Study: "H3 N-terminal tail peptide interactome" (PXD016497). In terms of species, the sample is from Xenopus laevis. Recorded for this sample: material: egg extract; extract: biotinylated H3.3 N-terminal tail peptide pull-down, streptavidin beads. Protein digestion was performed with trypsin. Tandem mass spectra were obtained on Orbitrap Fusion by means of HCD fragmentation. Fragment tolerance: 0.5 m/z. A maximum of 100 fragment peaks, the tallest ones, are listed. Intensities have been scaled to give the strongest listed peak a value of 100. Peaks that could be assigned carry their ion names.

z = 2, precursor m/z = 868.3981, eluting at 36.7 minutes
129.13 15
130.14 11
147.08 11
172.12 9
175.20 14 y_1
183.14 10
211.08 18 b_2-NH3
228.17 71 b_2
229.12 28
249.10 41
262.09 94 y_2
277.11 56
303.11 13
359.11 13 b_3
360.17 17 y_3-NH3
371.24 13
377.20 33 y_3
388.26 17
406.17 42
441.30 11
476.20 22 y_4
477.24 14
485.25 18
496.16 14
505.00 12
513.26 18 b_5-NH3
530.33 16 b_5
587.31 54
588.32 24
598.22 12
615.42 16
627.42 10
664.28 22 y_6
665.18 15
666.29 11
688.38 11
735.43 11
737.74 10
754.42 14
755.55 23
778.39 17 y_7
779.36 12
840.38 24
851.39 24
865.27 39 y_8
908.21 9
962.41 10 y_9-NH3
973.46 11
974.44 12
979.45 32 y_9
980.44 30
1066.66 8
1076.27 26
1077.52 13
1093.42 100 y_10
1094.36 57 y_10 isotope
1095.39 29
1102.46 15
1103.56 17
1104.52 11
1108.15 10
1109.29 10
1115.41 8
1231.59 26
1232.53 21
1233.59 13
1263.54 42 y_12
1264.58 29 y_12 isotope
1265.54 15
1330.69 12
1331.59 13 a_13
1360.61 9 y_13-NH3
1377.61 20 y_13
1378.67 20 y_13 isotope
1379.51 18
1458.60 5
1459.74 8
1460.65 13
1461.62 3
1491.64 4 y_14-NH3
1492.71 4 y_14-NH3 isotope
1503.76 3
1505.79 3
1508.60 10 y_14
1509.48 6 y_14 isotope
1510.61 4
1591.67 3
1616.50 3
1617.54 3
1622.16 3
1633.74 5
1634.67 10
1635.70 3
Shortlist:
#1 INMNGINNSNGMVDSR (99%)
Modified residues: none; Monoisotopic mass: 1734.7778 Da; Error: +2.2 ppm; Matched intensity: 43%; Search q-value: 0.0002; Neutral mass: 1734.782 Da; Stretches of unproven order: I1-N2, G11-M12